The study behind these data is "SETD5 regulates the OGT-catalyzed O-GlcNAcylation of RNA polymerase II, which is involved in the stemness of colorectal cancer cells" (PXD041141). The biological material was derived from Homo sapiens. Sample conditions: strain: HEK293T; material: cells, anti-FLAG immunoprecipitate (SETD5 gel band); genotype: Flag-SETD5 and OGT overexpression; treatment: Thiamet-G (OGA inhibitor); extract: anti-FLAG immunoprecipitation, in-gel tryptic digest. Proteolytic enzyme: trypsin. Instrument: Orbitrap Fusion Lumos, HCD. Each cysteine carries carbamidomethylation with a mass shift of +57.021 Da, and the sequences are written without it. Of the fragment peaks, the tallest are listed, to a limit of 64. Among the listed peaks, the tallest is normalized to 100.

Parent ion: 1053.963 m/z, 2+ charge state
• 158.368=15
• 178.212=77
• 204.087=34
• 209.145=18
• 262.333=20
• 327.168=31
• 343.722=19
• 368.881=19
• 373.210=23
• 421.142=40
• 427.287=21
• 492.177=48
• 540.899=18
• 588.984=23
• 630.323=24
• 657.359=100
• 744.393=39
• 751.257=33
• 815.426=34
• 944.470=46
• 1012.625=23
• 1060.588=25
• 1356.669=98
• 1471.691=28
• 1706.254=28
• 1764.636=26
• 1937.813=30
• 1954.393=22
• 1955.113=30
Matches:
#1 SDM[+15.9949]AAGSDPESVEASPAVNEK (highly likely)
Modifications: oxidation on M3 | Formula: C84H135N23O38S | Monoisotopic mass: 2105.9059 Da | Explained intensity: 50% | Backbone bonds with an ion: 8 of 20 | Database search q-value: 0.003 | Taxon: Homo sapiens | Neutral mass: 2105.911 Da | Termini: one end was not made by the enzyme | Order not shown by the fragments: S1-A4, G6-S7, P9-V12, P16-K21
Annotated peaks: 657.359 [y6] | 1356.669 [y13] | 492.177 [b5] | 944.470 [y9] | 421.142 [b4] | 744.393 [y7] | 815.426 [y8] | 751.257 [b8] | 327.168 [int. ASPA] | 1471.691 [y14]